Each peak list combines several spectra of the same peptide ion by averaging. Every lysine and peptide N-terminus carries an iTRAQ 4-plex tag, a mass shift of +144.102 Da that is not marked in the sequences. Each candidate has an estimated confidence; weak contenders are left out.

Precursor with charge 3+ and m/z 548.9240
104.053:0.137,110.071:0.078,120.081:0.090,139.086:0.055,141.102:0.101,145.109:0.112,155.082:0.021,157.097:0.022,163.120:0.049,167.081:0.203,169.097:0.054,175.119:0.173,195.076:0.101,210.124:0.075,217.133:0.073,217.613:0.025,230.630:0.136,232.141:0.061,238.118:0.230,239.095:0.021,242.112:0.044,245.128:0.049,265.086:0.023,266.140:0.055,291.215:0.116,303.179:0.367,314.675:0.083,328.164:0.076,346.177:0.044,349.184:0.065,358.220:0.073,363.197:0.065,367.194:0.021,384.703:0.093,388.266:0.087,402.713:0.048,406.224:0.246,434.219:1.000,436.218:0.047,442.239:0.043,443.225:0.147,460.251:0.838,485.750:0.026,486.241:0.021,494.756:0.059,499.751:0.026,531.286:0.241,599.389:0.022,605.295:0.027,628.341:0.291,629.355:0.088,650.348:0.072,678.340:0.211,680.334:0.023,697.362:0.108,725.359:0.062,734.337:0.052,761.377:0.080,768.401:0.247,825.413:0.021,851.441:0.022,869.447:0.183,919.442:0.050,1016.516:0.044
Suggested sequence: SAMPFTAS[Phospho]PAPSTR [confident]
Calculated mass: 1643.7500 Da; Share of listed intensity explained: 73%; Species: Mus musculus
What each peak is:
ion	m/z
b3	434.219
y4	460.251
b2	303.179
y6	628.341
y8-H3PO4	768.401
a3	406.224
b5	678.340
y9-H3PO4	869.447
y1	175.119
y4-NH3	443.225
imm. M	104.053
y4^2+	230.630
tag ion	145.109
y7-H3PO4	697.362
int PA-CO	141.102
y8-H3PO4^2+	384.703
imm. F	120.081
y6 13C	629.355
y6^2+	314.675
b6-H2O	761.377
int PFT-H2O	328.164
int PF-CO	217.133
a5	650.348
y7-H3PO4^2+	349.184
y3	363.197
b1	232.141
int PA	169.097
b8-H3PO4	919.442
int PF	245.128
int PFT	346.177
y4-H2O	442.239

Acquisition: The analysed material came from Mus musculus. Fragmentation: HCD.